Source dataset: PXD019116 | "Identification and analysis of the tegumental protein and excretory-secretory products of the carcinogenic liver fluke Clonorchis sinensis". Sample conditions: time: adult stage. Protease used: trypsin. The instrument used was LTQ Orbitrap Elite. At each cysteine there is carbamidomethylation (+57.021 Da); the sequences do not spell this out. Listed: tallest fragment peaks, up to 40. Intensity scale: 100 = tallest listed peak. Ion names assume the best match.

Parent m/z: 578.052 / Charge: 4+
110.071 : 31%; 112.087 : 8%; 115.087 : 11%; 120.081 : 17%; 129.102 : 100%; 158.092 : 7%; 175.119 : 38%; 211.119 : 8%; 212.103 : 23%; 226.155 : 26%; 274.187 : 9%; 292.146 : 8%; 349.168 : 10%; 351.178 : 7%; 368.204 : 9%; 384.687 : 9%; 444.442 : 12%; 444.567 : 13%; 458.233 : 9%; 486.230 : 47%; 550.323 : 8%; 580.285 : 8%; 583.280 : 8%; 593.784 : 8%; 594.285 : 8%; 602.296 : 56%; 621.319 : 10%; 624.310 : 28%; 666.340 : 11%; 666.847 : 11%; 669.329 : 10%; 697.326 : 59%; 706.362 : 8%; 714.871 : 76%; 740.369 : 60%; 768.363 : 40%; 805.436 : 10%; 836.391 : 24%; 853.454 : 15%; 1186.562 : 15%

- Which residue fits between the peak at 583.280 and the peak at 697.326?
  Peak-to-peak difference 114.046; matches asparagine (N), residue mass 114.043.

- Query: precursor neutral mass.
  The neutral mass is 2308.179 Da, from (m/z − 1.00728) × 4.

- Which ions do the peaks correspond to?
  175.12: y1 +R
624.31: y5
836.39: y7 +PD
602.30: y10++ +PNR
666.34: y11++ +K
444.57: y11+++
714.87: y12++ +P
486.23: b4
583.28: b5 +P
292.15: b5++
697.33: b6 +N
349.17: b6++
768.36: b7 +A
384.69: b7++
158.09: y1-NH3
1186.56: y10-NH3
593.78: y10-NH3++
706.36: y12-NH3++
211.12: b2-NH3
458.23: a4
669.33: a6
740.37: a7
212.10: PN internal
226.16: PK internal
368.20: PNR internal
580.29: PNRPD internal
112.09: Imm-R-NH3
120.08: Imm-F
594.29: y10-NH3++ M+1
666.85: y11++ M+1

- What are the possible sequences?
  AREEPNALPKPNRPDSSFQR, 99%

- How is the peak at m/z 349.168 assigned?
  At m/z 349.168: b6++, corresponding to the first 6 residues (AREEPN), charge 2+.

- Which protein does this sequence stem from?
  Otoferlin, variant 2 (CSKR_109008, A0A8T1MVC1, Clonorchis sinensis), residues 2034 to 2053 (not unique: other genes encoding it, 1).

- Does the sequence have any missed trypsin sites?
  The chain stayed uncut after R2, which makes 1.